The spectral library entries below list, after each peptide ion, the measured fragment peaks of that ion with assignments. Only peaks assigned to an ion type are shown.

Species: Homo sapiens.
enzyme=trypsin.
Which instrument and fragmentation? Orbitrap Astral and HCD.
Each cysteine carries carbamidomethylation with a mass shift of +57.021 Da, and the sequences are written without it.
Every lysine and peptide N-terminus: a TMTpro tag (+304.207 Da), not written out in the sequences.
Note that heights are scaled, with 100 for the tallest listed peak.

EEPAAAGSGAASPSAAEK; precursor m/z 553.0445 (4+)
115.087	5	int AA-CO
143.081	9	int AA
157.096	10	int SP-CO
159.076	5	int AS
167.082	12	int SP-H2O
185.092	15	int SP
198.087	7	int AGS-H2O
200.102	6	int AAG
216.098	7	int AGS
238.119	13	int ASP-H2O
256.129	11	int ASP
273.118	6	int AGSG
281.679	10	y2-H2O++
305.214	11	cleaved tag
434.258	19	b1
451.320	76	y1
453.763	25	y6++
535.304	6	a2
548.543	5	p-H2O++++
562.354	10	y2-H2O
563.299	100	b2
580.359	51	y2
651.398	36	y3
660.352	5	b3
703.394	12	a4
713.378	6	b4-H2O
722.441	11	y4
731.388	73	b4
802.425	44	b5
809.469	11	y5
873.467	15	b6
906.519	21	y6
Est. probability: 99%

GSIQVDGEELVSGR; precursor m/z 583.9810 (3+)
158.093	10	y1-NH3
175.118	11	y1
215.115	10	y2-NH3
232.139	8	y2
259.094	12	int EE
272.125	10	int VDG
302.145	8	y3-NH3
319.172	33	y3
362.240	14	b1
401.212	10	y4-NH3
418.242	25	y4
431.256	14	b2-H2O
449.268	100	b2
531.326	44	y5
534.362	12	a3
544.340	14	b3-H2O
562.352	57	b3
660.372	22	y6
690.410	79	b4
789.473	21	b5
846.431	77	y8
943.443	12	y9-H2O
961.453	39	y9
1060.529	8	y10
Est. probability: 99%

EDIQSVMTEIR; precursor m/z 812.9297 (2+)
158.093	14	y1-NH3
175.119	69	y1
231.098	7	int TE
271.179	9	y2-NH3
288.202	55	y2
305.213	11	cleaved tag
417.246	13	y3
549.282	55	b2
649.332	17	y5
662.364	10	b3
748.405	7	y6
772.424	8	b4-H2O
790.429	19	b4
835.433	8	y7
859.447	10	b5-H2O
877.460	30	b5
958.521	10	b6-H2O
963.494	24	y8
976.520	15	b6
1076.574	100	y9
1107.567	6	b7
1191.594	17	y10
1320.640	6	b9-NH3
1337.659	8	b9
Est. probability: 99%